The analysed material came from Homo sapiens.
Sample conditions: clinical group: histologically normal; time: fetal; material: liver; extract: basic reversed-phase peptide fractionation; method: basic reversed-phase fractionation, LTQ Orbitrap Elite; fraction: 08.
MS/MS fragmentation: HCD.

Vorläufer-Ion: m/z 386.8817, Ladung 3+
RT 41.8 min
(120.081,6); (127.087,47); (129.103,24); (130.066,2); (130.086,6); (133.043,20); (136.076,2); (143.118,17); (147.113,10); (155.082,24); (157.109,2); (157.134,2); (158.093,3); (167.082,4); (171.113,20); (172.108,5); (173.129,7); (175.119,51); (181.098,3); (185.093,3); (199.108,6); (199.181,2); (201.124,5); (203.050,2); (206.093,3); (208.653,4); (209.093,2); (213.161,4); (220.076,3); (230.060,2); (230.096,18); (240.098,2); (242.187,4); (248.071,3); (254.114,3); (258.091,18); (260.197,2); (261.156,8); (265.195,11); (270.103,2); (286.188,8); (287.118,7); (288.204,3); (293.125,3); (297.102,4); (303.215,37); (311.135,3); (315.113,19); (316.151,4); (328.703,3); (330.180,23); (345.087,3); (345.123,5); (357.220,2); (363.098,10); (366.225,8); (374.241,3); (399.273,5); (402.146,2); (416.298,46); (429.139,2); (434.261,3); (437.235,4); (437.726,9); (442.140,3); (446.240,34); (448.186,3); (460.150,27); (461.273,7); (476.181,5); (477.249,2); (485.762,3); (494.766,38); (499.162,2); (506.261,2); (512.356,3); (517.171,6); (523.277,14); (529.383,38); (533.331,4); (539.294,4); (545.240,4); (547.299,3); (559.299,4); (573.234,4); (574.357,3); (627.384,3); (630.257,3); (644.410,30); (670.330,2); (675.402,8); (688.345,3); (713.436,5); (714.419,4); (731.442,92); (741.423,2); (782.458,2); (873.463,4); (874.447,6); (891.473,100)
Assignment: LGPC[Carbamidomethyl]SDILKR (prob. 0.99)
Modified residues: carbamidomethylation on C4; Elemental formula: C49H87N15O15S; Bonds covered: 9 of 9; Observed mass: 1157.623 Da
Annotation: {"y1": 175.12, "y2": 303.22, "y3": 416.30, "y3 2+": 208.65, "y4": 529.38, "y4 2+": 265.20, "y5": 644.41, "y6": 731.44, "y6 2+": 366.23, "y7": 891.47, "y7 2+": 446.24, "y8 2+": 494.77, "y8 3+": 330.18, "y9 2+": 523.28, "b2": 171.11, "b6": 630.26, "y1-H2O": 157.11, "y1-NH3": 158.09, "y2-NH3": 286.19, "y3-NH3": 399.27, "y4-NH3": 512.36, "y5-NH3": 627.38, "y6-H2O": 713.44, "y6-NH3": 714.42, "y6-H2O 2+": 357.22, "y7-H2O": 873.46, "y7-NH3": 874.45, "y7-H2O 2+": 437.24, "y7-NH3 2+": 437.73, "y8-H2O 2+": 485.76, "a2": 143.12, "int(GP-CO)": 127.09, "int(GP)": 155.08, "int(C[Carbamidomethyl]S-CO)": 220.08, "int(C[Carbamidomethyl]S-H2O)": 230.06, "int(PC[Carbamidomethyl]-CO)": 230.10, "int(LK)": 242.19, "int(C[Carbamidomethyl]S)": 248.07, "int(PC[Carbamidomethyl])": 258.09, "int(GPC[Carbamidomethyl])": 315.11, "int(SDI)": 316.15, "int(C[Carbamidomethyl]SD-H2O)": 345.09, "int(PC[Carbamidomethyl]S)": 345.12, "int(C[Carbamidomethyl]SD)": 363.10, "int(GPC[Carbamidomethyl]S)": 402.15, "int(PC[Carbamidomethyl]SD)": 460.15, "int(C[Carbamidomethyl]SDI)": 476.18, "int(PC[Carbamidomethyl]SDI)": 573.23, "immonium C(cam)": 133.04}